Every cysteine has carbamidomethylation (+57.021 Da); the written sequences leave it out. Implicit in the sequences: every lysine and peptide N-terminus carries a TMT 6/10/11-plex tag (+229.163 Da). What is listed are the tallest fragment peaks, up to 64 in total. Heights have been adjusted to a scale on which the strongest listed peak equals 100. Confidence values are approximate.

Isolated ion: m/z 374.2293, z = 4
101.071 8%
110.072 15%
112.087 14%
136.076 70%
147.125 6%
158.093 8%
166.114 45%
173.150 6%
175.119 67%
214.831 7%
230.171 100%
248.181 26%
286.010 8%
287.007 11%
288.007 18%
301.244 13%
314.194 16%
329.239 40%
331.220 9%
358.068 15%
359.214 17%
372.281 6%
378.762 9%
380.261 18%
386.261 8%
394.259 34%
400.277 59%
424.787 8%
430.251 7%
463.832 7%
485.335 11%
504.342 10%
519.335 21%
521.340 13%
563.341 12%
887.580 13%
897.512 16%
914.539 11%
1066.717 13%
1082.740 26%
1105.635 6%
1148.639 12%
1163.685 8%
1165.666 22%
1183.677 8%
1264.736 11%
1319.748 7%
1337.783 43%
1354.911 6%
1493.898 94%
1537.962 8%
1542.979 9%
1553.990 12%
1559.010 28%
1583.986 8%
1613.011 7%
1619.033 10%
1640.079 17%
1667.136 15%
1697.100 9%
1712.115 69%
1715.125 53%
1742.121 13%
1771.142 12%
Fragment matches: 175.119 y1 +R, 331.220 y2 +R, 166.114 y2^2, 1165.666 y7, 329.239 b1 +V, 400.277 b2 +A, 563.341 b3 +Y, 1163.685 b6 +QKD, 158.093 y1-NH3, 314.194 y2-NH3, 914.539 y5-NH3, 1148.639 y7-NH3, 301.244 a1, 372.281 a2, 1493.898 p, 101.071 immonium Q, 112.087 immonium R-NH3, 136.076 immonium Y, 230.171 tag ion
Assignment: VAYQKDRR
Chance of being right: 99%
Chemical formula: C60[13C]8H114N18[15N]2O17
Precursor mass error: +0.1 ppm
Intensity explained: 47%
Cleavages seen: 5 of 7
Protein match: Structural maintenance of chromosomes protein 4 (SMC4, Q9NTJ3)
Protein's organism: Homo sapiens
Measured neutral mass: 1492.888 Da
Stretches of unproven order: Q4-D6

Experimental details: Taxonomy: Homo sapiens. Conditions of this sample: strain: iPSC line with NKX2-1 GFP and SFTPC tdTomato reporters; material: iPSC-derived alveolar epithelial type 2 cells; genotype: doxycycline-inducible KRAS G12D in AAVS1; extract: whole proteome; tmt mix: doxycycline vs vehicle. The protease used was trypsin. MS used: Q Exactive HF-X. Note that fragments of known charge are reported as if singly charged.